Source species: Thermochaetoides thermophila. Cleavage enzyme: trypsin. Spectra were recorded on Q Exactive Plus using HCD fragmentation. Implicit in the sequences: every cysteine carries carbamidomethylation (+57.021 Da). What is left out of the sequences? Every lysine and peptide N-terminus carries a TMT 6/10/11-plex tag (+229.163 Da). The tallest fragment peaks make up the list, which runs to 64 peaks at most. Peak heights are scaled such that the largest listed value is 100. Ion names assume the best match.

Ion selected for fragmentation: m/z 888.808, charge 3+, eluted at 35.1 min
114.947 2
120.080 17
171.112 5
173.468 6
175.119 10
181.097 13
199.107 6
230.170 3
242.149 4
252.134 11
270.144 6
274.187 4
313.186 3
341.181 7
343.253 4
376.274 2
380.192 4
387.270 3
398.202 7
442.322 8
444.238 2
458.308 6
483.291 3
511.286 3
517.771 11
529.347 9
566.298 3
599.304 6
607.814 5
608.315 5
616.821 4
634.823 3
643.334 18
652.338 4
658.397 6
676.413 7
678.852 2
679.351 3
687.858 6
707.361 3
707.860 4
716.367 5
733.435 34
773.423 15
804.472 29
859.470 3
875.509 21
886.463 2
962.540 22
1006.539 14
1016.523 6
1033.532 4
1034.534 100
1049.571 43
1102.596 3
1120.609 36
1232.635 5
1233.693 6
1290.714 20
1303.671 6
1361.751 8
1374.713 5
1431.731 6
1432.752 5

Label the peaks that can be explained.
- b7, 1034.534
- y11, 1049.571
- y12, 1120.609
- y7, 733.435
- y8, 804.472
- y10, 962.540
- y9, 875.509
- y14, 1290.714
- F immonium, 120.080
- b5, 773.423
- a7, 1006.539
- int PT-18, 181.097
- int PTA-18, 252.134
- y1, 175.119
- b2, 442.322
- y15, 1361.751
- y6, 676.413
- int PTAAG, 398.202
- int PTAA, 341.181
- b12, 1431.731
- int PTA, 270.144
- b4, 658.397
- int PT, 199.107
- y4, 458.308
- y13, 1233.693
- b7-18, 1016.523
- b10, 1303.671
- b11, 1374.713
- b9, 1232.635
- int GL, 171.112
- y2, 274.187
- b1, 343.253
- int AGL, 242.149
- y3, 387.270
- int AAGL, 313.186
- tag ion, 230.170
- y12-18, 1102.596
- int PTAAGL, 511.286

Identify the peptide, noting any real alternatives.
IVSEN[+0.9840]NFPTAAGLASSAAGFAALVR [98%]

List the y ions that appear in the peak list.
y1, y2, y3, y4, y6, y7, y8, y9, y10, y11, y12, y13, y14 and y15.

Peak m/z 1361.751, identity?
Ion: y15. m/z: 1361.751. Corresponds to the last 15 residues (AGLASSAAGFAALVR), charge 1+.

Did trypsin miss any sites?
Count: 0.